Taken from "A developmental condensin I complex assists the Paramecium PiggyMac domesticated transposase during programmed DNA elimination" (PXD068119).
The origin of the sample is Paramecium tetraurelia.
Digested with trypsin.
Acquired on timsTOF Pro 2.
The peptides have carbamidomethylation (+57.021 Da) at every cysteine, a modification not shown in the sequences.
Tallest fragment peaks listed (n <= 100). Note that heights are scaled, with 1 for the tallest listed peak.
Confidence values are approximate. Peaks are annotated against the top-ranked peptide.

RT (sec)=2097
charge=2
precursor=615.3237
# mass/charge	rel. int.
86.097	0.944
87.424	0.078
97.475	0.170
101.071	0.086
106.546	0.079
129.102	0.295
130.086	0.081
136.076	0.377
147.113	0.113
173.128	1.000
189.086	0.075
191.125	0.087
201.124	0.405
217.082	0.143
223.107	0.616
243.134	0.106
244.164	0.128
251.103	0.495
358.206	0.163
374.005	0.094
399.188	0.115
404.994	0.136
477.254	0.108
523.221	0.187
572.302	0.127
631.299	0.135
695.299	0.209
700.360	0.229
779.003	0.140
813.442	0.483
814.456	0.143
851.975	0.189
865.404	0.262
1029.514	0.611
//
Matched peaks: 86.097 -> immonium L/I; 101.071 -> immonium Q; 129.102 -> y1-H2O; 130.086 -> y1-NH3; 147.113 -> y1; 173.128 -> a2; 189.086 -> internal-SE-CO; 201.124 -> b2; 217.082 -> internal-SE; 243.134 -> internal-EI; 244.164 -> y2; 358.206 -> y3; 399.188 -> b4-H2O; 572.302 -> y5; 700.360 -> y6; 813.442 -> y7; 1029.514 -> y9
Suggested sequence: SLSEIQDVNPK
P(correct): 0.99
Calculated mass: 1228.6299 Da
Matched intensity: 59%
Bonds covered: 7 of 10
Order not shown by the fragments: S1-L2, S3-E4, D7-V8